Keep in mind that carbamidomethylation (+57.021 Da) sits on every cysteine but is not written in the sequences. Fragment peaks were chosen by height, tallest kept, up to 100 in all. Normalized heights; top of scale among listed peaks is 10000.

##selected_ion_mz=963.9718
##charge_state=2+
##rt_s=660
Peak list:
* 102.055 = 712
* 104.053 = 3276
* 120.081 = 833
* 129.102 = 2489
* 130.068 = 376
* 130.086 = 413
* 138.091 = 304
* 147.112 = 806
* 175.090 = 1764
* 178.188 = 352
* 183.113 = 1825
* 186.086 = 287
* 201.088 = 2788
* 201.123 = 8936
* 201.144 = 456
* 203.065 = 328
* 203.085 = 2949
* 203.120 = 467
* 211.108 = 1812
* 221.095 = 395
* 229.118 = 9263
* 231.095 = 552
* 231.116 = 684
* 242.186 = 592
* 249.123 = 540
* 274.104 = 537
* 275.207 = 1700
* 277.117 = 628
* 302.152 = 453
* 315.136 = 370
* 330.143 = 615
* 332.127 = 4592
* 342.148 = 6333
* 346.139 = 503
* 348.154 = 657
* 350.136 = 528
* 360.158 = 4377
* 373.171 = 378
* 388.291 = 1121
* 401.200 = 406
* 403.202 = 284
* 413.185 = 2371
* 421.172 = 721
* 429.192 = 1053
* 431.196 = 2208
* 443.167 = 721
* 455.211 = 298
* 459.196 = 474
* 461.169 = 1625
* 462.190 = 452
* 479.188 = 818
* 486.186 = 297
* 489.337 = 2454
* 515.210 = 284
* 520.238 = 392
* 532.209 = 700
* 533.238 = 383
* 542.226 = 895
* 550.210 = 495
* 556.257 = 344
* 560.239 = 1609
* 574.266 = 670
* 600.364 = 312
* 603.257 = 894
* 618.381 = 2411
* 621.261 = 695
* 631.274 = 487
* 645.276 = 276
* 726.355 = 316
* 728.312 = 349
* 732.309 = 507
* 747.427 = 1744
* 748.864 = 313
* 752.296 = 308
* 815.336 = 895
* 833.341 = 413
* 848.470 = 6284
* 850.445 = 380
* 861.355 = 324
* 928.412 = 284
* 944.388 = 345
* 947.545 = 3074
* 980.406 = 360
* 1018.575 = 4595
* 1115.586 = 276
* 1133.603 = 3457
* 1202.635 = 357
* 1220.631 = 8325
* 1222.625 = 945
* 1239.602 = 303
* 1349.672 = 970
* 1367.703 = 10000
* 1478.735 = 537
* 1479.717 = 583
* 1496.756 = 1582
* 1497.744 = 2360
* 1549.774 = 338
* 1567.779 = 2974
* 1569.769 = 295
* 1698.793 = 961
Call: EVMAEFSDAVTEETLKK (confidence 99%)
PTMs: none; Chemical formula: C83H135N19O31S; Calculated mass: 1925.9292 Da; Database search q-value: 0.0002; Neutral mass: 1925.929 Da; Stretches of unproven order: E1-V2
What each peak is: 147.112 y1; 275.207 y2; 388.291 y3; 489.337 y4; 618.381 y5; 747.427 y6; 848.470 y7; 947.545 y8; 1018.575 y9; 1133.603 y10; 1220.631 y11; 1367.703 y12; 1496.756 y13; 1567.779 y14; 229.118 b2; 360.158 b3; 431.196 b4; 560.239 b5; 980.406 b9; 129.102 y1-H2O; 130.086 y1-NH3; 600.364 y5-H2O; 1115.586 y10-H2O; 1202.635 y11-H2O; 1478.735 y13-H2O; 1479.717 y13-NH3; 1549.774 y14-H2O; 211.108 b2-H2O; 342.148 b3-H2O; 413.185 b4-H2O; 542.226 b5-H2O; 102.055 a1; 201.123 a2; 403.202 a4; 175.090 MA-CO internal; 201.088 AE internal; 203.065 SD internal; 203.085 MA internal; 203.120 VM-CO internal; 231.095 TE internal; 231.116 VM internal; 242.186 LK internal; 249.123 EF-CO internal; 274.104 SDA internal; 277.117 EF internal; 302.152 VMA internal; 330.143 AEF-H2O internal; 332.127 MAE internal; 348.154 AEF internal; 350.136 FSD internal; 373.171 SDAV internal; 401.200 AVTE internal; 421.172 FSDA internal; 104.053 imm M; 120.081 imm F

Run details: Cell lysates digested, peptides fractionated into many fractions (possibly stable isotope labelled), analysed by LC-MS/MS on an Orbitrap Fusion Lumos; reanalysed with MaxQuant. Conditions of this sample: material: cells. Proteolytic enzyme: trypsin. Recorded on Orbitrap Fusion Lumos.